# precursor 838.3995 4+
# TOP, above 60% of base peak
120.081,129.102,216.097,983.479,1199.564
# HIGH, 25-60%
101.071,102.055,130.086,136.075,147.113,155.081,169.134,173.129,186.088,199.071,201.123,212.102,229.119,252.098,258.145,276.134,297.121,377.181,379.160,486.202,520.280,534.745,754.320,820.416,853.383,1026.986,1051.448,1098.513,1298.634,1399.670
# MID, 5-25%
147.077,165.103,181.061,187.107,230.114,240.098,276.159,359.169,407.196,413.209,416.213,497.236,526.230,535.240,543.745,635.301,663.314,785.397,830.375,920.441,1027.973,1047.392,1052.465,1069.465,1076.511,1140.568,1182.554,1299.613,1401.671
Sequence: QAK[Carbamidomethyl]EPC[Carbamidomethyl]VESLVSQYFQTVTDYGKDLMEK 0.25; else QAKE[Carbamidomethyl]PC[Carbamidomethyl]VESLVSQYFQTVTDYGKDLMEK 0.20; else [Carbamidomethyl]-QAKEPC[Carbamidomethyl]VESLVSQYFQTVTDYGKDLMEK 0.15; else other 0.40
The peaks do not settle the modification site.
Measured neutral mass: 3349.569 Da
Annotated peaks under the best match:
101.071  a1
102.055  imm(E)
120.081  imm(F)
129.102  y1-H2O
130.086  y1-NH3
136.075  imm(Y)
147.113  y1
173.129  int. SL-CO
187.107  int. VS
201.123  int. SL
212.102  int. QT-H2O
216.097  int. SQ
229.119  int. VE
230.114  int. QT
258.145  y2-H2O
276.134  int. FQ
276.159  y2
359.169  int. FQT-H2O
377.181  int. FQT
379.160  int. SQY
407.196  y3
486.202  int. EPC[Carbamidomethyl]V
497.236  b4-NH3
520.280  y4
526.230  int. SQYF
534.745  b9-H2O 2+
535.240  b9-NH3 2+
543.745  b9 2+
635.301  y5
754.320  b6-NH3
820.416  y7
830.375  b14-NH3 2+
853.383  b7-NH3
983.479  y8
1026.986  b17 2+
1069.465  b9-NH3
1076.511  b18 2+
1098.513  y9
1182.554  b10-NH3
1199.564  b10
1298.634  b11
1399.670  y12

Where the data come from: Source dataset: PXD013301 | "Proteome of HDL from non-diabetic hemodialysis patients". The sample comes from Homo sapiens. Recorded for this sample: material: HDL from plasma; clinical group: hemodialysis, non-diabetic. Digestion protease: trypsin. Acquired on Q Exactive.